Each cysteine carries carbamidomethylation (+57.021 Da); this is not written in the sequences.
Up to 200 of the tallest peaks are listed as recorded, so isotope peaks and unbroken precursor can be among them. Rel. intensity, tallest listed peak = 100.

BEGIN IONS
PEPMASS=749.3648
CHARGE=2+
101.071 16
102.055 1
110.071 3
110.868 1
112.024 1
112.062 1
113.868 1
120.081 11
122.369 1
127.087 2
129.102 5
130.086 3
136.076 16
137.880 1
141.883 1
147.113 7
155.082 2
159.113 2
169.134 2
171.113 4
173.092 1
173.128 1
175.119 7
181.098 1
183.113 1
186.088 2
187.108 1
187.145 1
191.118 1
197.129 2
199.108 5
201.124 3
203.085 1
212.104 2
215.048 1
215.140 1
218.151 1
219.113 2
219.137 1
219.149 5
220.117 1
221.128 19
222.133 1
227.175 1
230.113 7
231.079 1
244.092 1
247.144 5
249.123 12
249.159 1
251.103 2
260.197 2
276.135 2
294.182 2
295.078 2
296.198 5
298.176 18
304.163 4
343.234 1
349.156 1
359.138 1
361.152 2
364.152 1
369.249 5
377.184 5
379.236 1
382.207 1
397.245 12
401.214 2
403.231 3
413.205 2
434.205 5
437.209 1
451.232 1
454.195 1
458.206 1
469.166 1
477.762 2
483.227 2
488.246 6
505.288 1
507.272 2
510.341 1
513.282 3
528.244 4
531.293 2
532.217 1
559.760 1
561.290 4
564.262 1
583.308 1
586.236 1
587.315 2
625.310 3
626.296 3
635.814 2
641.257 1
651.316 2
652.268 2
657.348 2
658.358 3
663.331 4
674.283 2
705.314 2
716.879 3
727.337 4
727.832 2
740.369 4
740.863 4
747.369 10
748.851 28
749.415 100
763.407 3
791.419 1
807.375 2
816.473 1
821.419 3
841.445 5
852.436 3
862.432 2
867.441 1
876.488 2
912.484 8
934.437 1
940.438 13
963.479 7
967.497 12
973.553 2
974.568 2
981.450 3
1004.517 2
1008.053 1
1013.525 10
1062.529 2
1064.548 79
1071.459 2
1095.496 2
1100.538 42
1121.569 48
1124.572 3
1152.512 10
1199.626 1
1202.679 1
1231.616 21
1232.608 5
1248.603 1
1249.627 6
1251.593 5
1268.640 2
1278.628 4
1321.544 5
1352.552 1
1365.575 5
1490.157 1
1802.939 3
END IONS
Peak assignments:
mz,ion
175.119,y1+ +R
304.163,y2+ +E
401.214,y3+ +P
488.246,y4+ +S
587.315,y5+ +V
658.358,y6+ +A
821.419,y7+ +Y
981.450,y8+ +C
1095.496,y9+ +N
1152.512,y10+ +G
1251.593,y11+ +V
626.296,y11++
247.144,b2+ +VF
403.231,b4+ +VG
219.149,a2+
740.369,precursor-H2O++
102.055,imm(E)
120.081,imm(F)
136.076,imm(Y)
Peptide call: VFVGNCYAVSPER
Confidence in the match: high
Modifications: only the fixed ones
Matched intensity: 12%
Bond coverage: 11 of 12
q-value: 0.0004
Observed mass: 1496.715 Da

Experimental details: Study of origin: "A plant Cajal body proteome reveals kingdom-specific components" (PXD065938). The sample material stems from Nicotiana benthamiana. Sample details: material: leaf nuclear fractions and isolated Cajal bodies; extract: fluorescence-activated sorted nuclei and particles, crosslink reversed; method: label-free, Orbitrap Exploris 480, top20 HCD; pooled peak list. The protein sample was treated with trypsin for digestion. These are deconvoluted peaks, so an ion of higher charge, the precursor included, can appear at its 1+ m/z.